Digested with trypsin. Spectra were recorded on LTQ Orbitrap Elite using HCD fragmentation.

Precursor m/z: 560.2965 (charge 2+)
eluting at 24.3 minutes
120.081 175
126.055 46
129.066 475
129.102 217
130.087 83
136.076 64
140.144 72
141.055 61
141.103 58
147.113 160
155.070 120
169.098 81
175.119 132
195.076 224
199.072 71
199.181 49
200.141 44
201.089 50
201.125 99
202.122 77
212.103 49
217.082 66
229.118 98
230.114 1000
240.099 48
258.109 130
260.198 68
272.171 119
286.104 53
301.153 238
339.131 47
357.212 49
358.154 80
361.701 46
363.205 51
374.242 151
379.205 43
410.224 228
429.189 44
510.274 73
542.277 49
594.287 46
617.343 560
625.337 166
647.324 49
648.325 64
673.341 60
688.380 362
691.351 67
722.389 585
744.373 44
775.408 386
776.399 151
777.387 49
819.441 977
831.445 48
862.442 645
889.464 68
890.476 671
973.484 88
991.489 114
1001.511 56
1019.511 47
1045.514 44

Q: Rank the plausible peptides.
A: TQAPPPAFYK, 99%

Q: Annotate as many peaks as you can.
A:
- 120.081: Imm-F
- 129.102: y1-H2O
- 130.087: y1-NH3
- 136.076: Imm-Y
- 141.103: int AP-CO
- 147.113: y1
- 169.098: int AP
- 202.122: a2
- 212.103: b2-H2O
- 230.114: b2
- 301.153: b3
- 361.701: y6^2
- 363.205: int APPP
- 410.224: y7^2
- 510.274: y4-H2O
- 625.337: y5
- 722.389: y6
- 819.441: y7
- 890.476: y8
- 973.484: b9
- 1001.511: y9-NH3